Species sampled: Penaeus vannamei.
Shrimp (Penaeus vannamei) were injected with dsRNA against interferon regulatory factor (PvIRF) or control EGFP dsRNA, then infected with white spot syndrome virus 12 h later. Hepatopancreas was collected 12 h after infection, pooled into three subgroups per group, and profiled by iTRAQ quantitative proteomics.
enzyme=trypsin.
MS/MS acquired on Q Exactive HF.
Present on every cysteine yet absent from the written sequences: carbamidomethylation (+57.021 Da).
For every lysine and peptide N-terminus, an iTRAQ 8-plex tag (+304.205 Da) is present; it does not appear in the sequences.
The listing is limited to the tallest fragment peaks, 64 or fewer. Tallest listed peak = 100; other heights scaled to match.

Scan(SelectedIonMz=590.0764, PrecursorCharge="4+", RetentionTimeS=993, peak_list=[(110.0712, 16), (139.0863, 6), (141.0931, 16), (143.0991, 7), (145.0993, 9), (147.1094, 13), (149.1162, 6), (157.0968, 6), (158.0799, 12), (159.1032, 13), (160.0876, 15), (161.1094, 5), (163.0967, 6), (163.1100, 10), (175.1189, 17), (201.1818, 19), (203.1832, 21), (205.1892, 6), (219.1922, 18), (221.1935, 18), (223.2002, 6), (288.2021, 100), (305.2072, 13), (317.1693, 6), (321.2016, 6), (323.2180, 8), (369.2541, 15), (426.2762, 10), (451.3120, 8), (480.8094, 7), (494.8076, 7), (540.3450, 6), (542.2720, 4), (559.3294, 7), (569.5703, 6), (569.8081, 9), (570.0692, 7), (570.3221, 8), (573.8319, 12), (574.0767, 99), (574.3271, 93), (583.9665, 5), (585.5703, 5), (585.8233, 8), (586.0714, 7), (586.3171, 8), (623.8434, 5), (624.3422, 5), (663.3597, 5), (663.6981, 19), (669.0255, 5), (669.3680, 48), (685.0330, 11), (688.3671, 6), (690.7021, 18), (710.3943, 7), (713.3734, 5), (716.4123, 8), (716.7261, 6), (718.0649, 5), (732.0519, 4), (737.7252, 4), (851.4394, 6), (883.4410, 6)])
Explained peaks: 110.07: imm H, 175.12: y1, 288.20: y2, 369.25: b1++, 426.28: b2++, 494.81: b3++, 559.33: b4++, 574.08: precursor-CH4SO++++, 574.33: precursor-CH4SO++++ M+1, 585.57: precursor-H2O++++, 585.82: precursor-NH3++++, 586.07: precursor-NH3++++ M+1, 586.32: precursor-NH3++++ M+2, 623.84: b5++, 624.34: b5++ M+1, 688.37: b6++, 690.70: b9+++
Peptide: KNHEEEM[Oxidation]KDLR
Est. probability: 99%
Close rivals: n/a
Mods: oxidation on M7 | Error: -7.3 ppm | Backbone bonds with an ion: 8 of 10 | Taxon: Homo sapiens